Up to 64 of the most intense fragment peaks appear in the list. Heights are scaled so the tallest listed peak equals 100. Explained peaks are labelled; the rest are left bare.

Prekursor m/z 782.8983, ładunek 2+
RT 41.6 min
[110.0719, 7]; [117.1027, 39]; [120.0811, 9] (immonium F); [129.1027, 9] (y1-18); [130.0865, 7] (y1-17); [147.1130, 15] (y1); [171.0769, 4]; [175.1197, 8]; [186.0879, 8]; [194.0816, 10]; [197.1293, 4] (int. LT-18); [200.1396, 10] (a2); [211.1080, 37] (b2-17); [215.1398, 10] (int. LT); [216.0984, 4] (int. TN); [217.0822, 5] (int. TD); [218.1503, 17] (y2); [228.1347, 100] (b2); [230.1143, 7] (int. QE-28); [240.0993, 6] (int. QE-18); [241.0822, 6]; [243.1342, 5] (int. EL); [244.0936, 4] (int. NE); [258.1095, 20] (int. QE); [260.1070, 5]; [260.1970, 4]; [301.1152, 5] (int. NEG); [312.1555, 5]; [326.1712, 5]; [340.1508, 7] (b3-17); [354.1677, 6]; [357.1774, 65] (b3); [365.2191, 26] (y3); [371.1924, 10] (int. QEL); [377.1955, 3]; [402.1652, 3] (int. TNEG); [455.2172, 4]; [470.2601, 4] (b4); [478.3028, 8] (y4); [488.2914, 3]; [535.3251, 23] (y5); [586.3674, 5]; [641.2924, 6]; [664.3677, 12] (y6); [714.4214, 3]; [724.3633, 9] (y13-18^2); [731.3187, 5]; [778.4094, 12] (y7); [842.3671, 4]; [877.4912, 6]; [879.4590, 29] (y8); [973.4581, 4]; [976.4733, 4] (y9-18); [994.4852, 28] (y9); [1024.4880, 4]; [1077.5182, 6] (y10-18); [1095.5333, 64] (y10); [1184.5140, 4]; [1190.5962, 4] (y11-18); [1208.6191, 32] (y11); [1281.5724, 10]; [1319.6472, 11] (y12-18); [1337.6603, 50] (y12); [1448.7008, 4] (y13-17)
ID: VQELTDTNEGLFAK
ID confidence: 0.99
Could also be: none found
Mods: none
Elemental formula: C68H109N17O25
Monoisotopic mass: 1563.7781 Da
Backbone bonds with an ion: 12 of 13
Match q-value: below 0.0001
Observed mass: 1563.782 Da
Stretches of unproven order: V1-Q2

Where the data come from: Digestion of the proteins employed trypsin. Precursors were fragmented using HCD.